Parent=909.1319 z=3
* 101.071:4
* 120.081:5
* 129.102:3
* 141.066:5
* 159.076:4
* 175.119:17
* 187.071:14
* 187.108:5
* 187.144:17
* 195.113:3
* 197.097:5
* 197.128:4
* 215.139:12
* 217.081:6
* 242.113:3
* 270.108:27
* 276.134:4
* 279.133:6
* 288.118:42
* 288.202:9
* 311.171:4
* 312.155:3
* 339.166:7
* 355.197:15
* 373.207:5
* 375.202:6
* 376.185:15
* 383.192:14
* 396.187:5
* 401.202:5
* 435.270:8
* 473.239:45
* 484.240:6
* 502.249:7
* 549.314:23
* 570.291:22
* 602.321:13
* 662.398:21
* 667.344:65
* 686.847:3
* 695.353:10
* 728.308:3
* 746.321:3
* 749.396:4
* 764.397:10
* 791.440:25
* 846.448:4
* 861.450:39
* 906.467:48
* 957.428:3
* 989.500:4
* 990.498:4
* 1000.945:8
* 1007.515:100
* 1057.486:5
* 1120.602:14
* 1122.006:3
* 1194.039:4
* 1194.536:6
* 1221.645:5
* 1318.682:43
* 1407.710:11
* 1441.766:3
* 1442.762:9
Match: (ac)-AYMNKVELQAKADTLTDEINFLR
Confidence in the match: near certain, 98%
Modifications: acetylation on the N-terminus; Elemental formula: C120H193N31O39S; Bond coverage: 11 of 22; Residues the ladder does not order: A1-K11, A12-D13
Explained peaks:
* 101.071:4 <Imm-Q>
* 120.081:5 <Imm-F>
* 129.102:3 <?>
* 141.066:5 <?>
* 159.076:4 <AD-CO internal>
* 175.119:17 <y1>
* 187.071:14 <AD internal>
* 187.108:5 <?>
* 187.144:17 <TL-CO internal>
* 195.113:3 <?>
* 197.097:5 <?>
* 197.128:4 <TL-H2O internal>
* 215.139:12 <TL internal>
* 217.081:6 <DT internal>
* 242.113:3 <?>
* 270.108:27 <ADT-H2O internal>
* 276.134:4 <?>
* 279.133:6 <?>
* 288.118:42 <ADT internal>
* 288.202:9 <y2>
* 311.171:4 <?>
* 312.155:3 <?>
* 339.166:7 <?>
* 355.197:15 <?>
* 373.207:5 <?>
* 375.202:6 <INF internal>
* 376.185:15 <?>
* 383.192:14 <?>
* 396.187:5 <?>
* 401.202:5 <ADTL internal>
* 435.270:8 <y3>
* 473.239:45 <?>
* 484.240:6 <?>
* 502.249:7 <?>
* 549.314:23 <y4>
* 570.291:22 <?>
* 602.321:13 <y10-H2O(2+)>
* 662.398:21 <y5>
* 667.344:65 <?>
* 686.847:3 <b12-NH3(2+)>
* 695.353:10 <?>
* 728.308:3 <?>
* 746.321:3 <?>
* 749.396:4 <?>
* 764.397:10 <?>
* 791.440:25 <y6>
* 846.448:4 <?>
* 861.450:39 <?>
* 906.467:48 <y7>
* 957.428:3 <?>
* 989.500:4 <y8-H2O>
* 990.498:4 <y8-H2O 13C>
* 1000.945:8 <?>
* 1007.515:100 <y8>
* 1057.486:5 <?>
* 1120.602:14 <y9>
* 1122.006:3 <?>
* 1194.039:4 <?>
* 1194.536:6 <?>
* 1221.645:5 <y10>
* 1318.682:43 <b11>
* 1407.710:11 <y12>
* 1441.766:3 <?>
* 1442.762:9 <?>

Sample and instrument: The sample was taken from Homo sapiens. The sample: material: saliva; clinical group: healthy; fraction: 6. MS2 fragmentation method: HCD.